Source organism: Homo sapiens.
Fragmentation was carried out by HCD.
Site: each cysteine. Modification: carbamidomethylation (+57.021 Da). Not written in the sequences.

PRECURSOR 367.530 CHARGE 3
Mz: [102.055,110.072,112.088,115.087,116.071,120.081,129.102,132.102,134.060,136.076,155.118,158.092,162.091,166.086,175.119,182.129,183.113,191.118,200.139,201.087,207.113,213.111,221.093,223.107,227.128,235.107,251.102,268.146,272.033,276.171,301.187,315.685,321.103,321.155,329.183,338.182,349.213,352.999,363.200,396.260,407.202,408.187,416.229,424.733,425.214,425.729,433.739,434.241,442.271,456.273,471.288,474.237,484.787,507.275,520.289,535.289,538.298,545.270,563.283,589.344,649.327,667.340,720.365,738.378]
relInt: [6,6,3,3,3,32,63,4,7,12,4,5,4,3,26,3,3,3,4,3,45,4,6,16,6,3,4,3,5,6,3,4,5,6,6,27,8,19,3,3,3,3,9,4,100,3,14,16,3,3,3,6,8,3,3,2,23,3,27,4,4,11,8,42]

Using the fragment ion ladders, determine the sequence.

Charge 3+ and m/z 367.530 put the neutral mass of the precursor at 1099.568 Da.

With water plus a proton (19.018) as the starting point, the y ladder from the C-terminus reads:
y1 175.119: +156.101 = R
y2 338.182: +163.063 = Y
y3 425.214: +87.032 = S
y4 538.298: +113.084 = L/I
y5 667.340: +129.042 = E
y6 738.378: +71.038 = A
Beyond the last y ion, up to the whole peptide (MH+): 362.20 = a gap that this step does not resolve

In the b series, reading runs from the N-terminus and begins at a proton (1.007):
b2 235.107: +234.100 = maybe A + Y, or F + S, or H + P; order not shown
b3 363.200: +128.093 = K
b4 434.241: +71.041 = A
b5 563.283: +129.042 = E

That gives {234.100}KAELSYR; these steps do not settle the rest. L = Leu or Ile.

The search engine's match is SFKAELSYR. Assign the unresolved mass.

234.100 = SF (calculated 234.100)
The whole peptide comes to 1099.566 Da, against 1099.568 measured.

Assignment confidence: near certain
Peaks accounted for: 102.055 = Imm-E | 112.088 = Imm-R-NH3 | 120.081 = Imm-F | 136.076 = Imm-Y | 158.092 = y(1)-NH3 | 175.119 = y(1) | 200.139 = int KA | 201.087 = int AE | 207.113 = a(2) | 213.111 = y(3)^2 | 223.107 = int SY-CO | 235.107 = b(2) | 251.102 = int SY | 276.171 = int FK | 321.155 = y(2)-NH3 | 329.183 = int KAE | 338.182 = y(2) | 363.200 = b(3) | 407.202 = y(3)-H2O | 408.187 = y(3)-NH3 | 416.229 = b(4)-H2O | 424.733 = y(7)-H2O^2 | 425.214 = y(3) | 433.739 = y(7)^2 | 434.241 = b(4) | 507.275 = y(8)^2 | 520.289 = y(4)-H2O | 535.289 = a(5) | 538.298 = y(4) | 545.270 = b(5)-H2O | 563.283 = b(5) | 649.327 = y(5)-H2O | 667.340 = y(5) | 720.365 = y(6)-H2O | 738.378 = y(6)